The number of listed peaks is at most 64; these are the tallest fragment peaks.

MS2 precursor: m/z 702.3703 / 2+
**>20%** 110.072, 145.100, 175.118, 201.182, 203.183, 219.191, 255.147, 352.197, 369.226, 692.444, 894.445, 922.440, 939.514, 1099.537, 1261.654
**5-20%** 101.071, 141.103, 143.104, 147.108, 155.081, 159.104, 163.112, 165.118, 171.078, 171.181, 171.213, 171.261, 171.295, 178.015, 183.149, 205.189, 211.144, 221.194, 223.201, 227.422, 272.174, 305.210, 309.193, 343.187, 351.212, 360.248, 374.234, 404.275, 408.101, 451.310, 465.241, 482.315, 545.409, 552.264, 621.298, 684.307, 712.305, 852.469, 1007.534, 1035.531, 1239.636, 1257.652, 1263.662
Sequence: (+304.21)-C(+57.02)SC(+57.02)PLLPPR - 0.99
Modified residues: an iTRAQ 8-plex tag on the N-terminus, carbamidomethylation on C1 and carbamidomethylation on C3
Molecular formula: C53[13C]7H102N17[15N]O16S2
Monoisotopic mass: 1402.7368 Da
Precursor error: -7.6 ppm
Bonds covered: 7 of 8
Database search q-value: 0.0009
Peak identities:
ion	m/z
y1	175.118
y2	272.174
y3	369.226
y4	482.315
y6	692.444
y7	852.469
y8	939.514
b1	465.241
b3	712.305
b5	922.440
b6	1035.531
y2-NH3	255.147
y3-H2O	351.212
y3-NH3	352.197
a3	684.307
a5	894.445
a6	1007.534
whole tag	305.210

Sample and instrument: Sample species: Capra hircus. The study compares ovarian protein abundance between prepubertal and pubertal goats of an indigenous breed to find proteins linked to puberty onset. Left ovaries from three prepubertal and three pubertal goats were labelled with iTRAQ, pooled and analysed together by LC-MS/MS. Cleaved with trypsin. Acquisition instrument: Q Exactive HF.